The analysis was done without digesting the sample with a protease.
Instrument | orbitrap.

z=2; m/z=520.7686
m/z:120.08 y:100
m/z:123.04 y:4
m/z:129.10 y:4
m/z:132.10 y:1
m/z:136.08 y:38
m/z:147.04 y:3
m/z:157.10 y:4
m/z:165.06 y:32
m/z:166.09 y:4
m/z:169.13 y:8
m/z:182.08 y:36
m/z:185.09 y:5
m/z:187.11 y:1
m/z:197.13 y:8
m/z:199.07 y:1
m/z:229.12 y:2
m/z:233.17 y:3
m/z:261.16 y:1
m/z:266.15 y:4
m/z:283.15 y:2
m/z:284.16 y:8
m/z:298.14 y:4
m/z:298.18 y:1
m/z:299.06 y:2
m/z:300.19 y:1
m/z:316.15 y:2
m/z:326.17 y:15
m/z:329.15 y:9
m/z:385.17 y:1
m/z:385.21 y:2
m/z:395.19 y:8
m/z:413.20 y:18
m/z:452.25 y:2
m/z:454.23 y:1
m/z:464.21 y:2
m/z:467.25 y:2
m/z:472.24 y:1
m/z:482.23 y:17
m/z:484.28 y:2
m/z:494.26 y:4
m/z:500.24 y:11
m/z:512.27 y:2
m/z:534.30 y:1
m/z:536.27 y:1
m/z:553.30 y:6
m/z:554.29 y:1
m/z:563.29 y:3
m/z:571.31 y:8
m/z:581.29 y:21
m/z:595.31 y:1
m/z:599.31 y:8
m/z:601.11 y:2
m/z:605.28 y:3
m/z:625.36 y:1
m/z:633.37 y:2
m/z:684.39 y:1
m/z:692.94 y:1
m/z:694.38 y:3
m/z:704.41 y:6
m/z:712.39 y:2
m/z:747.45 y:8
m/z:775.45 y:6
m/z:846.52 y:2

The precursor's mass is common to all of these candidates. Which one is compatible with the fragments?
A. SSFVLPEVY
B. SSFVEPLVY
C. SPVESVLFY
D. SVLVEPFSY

C fits best. Totals of matched b and y ions: 1 for A, 1 for B, 8 for C and 4 for D.

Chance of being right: 99%
Fragment assignments: 182.08 = y1, 329.15 = y2, 185.09 = b2, 284.16 = b3, 413.20 = b4, 500.24 = b5, 599.31 = b6, 712.39 = b7, 266.15 = b3-H2O, 395.19 = b4-H2O, 482.23 = b5-H2O, 581.29 = b6-H2O, 694.38 = b7-H2O, 157.10 = a2, 385.21 = a4, 472.24 = a5, 571.31 = a6, 684.39 = a7, 169.13 = PV-CO internal, 187.11 = SV internal, 197.13 = PV internal, 229.12 = VE internal, 233.17 = LF-CO internal, 261.16 = LF internal, 298.14 = VES-H2O internal, 300.19 = SVL internal, 316.15 = VES internal, 326.17 = PVE internal, 512.27 = PVESV internal, 625.36 = PVESVL internal, 120.08 = Imm-F, 136.08 = Imm-Y